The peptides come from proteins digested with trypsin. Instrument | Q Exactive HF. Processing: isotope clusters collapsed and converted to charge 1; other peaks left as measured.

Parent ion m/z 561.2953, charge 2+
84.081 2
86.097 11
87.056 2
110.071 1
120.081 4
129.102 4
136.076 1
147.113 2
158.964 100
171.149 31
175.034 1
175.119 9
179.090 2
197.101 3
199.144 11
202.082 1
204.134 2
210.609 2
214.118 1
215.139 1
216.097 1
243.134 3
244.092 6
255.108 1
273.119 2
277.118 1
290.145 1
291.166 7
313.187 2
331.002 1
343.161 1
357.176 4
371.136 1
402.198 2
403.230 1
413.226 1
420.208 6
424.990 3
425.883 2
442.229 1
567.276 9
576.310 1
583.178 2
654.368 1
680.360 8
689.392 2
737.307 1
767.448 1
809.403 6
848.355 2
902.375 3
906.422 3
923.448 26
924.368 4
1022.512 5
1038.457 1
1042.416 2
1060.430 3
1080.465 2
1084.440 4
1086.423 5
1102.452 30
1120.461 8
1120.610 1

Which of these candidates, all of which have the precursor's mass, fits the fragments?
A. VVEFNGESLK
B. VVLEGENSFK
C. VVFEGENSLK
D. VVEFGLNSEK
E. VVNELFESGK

The peptide is VVNELFESGK (E). Matched ions (b and y): 4 for A, 4 for B, 4 for C, 4 for D and 12 for E.

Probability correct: 0.99
Peak assignments: 84.081: imm K-NH3 | 86.097: imm L/I | 87.056: imm N | 120.081: imm F | 129.102: y1-H2O | 147.113: y1 | 171.149: a2 | 199.144: b2 | 204.134: y2 | 291.166: y3 | 313.187: b3 | 343.161: internal-VNE | 357.176: internal-NEL | 402.198: y4-H2O | 420.208: y4 | 442.229: b4 | 567.276: y5 | 680.360: y6 | 809.403: y7 | 906.422: y8-NH3 | 923.448: y8 | 1022.512: y9